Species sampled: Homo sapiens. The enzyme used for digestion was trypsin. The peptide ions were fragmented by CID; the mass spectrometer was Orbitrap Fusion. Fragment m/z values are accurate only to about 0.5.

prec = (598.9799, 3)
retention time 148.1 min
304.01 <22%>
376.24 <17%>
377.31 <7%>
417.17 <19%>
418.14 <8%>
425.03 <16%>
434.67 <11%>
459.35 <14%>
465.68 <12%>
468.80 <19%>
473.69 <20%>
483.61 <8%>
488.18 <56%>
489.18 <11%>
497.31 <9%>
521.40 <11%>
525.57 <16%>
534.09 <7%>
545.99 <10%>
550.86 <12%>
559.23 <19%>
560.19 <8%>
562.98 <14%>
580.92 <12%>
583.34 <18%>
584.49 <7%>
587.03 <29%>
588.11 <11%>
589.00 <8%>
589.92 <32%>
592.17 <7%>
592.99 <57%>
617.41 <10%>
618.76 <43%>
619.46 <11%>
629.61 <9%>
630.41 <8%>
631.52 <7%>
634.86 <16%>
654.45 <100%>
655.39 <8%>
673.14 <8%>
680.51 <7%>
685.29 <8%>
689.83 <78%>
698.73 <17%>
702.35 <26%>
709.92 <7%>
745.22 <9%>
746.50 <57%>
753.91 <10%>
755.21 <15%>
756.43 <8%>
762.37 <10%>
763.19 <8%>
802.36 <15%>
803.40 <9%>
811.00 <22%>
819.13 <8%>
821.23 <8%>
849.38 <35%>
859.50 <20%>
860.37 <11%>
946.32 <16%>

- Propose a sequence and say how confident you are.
  1. [+229.1629]-VLEMFSGGDAAALER (prob. 99%)

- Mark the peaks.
  654.45 -> b11^2+, 689.83 -> b12^2+, 592.99 -> precursor-H2O^3+, 746.50 -> b13^2+, 488.18 -> y4, 618.76 -> b10^2+, 849.38 -> b5, 702.35 -> b4, 304.01 -> y2, 811.00 -> b14^2+, 473.69 -> y10^2+, 559.23 -> y5, 417.17 -> y3, 583.34 -> b9^2+, 946.32 -> y10, 802.36 -> y8, 489.18 -> y4 isotope, 745.22 -> y7, 497.31 -> b7^2+, 803.40 -> y8 isotope, 560.19 -> y5 isotope

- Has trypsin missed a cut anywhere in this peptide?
  No site was missed.

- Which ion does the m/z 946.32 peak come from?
  Assignment for m/z 946.32: y10, i.e. the last 10 residues (SGGDAAALER), charge 1+.

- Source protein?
  Laminin subunit beta-2 (LAMB2, P55268), residues 726 to 740.

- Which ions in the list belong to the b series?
  b4, b5, b7, b9, b10, b11, b12, b13 and b14.